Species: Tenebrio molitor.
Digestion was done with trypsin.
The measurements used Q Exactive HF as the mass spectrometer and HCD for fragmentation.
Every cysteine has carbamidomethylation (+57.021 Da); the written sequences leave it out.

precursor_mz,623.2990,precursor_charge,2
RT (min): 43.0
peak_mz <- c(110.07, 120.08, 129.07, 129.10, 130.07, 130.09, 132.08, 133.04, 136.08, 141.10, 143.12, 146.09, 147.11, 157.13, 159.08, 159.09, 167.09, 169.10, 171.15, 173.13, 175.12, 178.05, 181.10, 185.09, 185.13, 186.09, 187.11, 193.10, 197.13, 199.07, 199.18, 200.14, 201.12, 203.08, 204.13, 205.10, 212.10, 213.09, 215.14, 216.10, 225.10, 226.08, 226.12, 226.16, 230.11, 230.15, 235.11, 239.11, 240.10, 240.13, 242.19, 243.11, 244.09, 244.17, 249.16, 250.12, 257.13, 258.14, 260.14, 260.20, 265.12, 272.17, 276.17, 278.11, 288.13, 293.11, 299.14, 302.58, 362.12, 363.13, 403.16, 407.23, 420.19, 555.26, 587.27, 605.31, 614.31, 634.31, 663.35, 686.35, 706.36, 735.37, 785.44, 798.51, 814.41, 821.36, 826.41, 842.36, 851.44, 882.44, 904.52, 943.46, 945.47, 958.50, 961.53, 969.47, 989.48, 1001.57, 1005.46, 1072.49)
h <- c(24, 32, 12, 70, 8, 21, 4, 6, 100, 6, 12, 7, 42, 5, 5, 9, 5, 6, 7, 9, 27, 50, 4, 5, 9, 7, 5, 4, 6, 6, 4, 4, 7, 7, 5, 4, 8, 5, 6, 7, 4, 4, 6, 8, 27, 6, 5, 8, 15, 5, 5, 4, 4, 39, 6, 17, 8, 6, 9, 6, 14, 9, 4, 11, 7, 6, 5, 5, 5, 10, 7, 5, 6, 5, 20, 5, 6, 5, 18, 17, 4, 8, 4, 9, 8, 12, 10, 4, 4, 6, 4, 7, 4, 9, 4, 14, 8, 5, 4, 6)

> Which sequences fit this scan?
QQYYGQAYPK
P(correct): 99%

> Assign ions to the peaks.
y1-H2O: 129.10
y1-NH3: 130.09
Imm-Y: 136.08
y1: 147.11
y2-H2O: 226.16
b2-H2O: 239.11
b2-NH3: 240.10
y2: 244.17
b2: 257.13
b3-NH3: 403.16
y3: 407.23
b3: 420.19
y6: 663.35
b7-H2O: 821.36
y7: 826.41
y8: 989.48
Another precursor seems to contribute: RVDSEVQEEPVKVVEK/3 at m/z 624.00, with b5 587.27, b6 686.35, y7 798.51, b7 814.41, b9 1072.49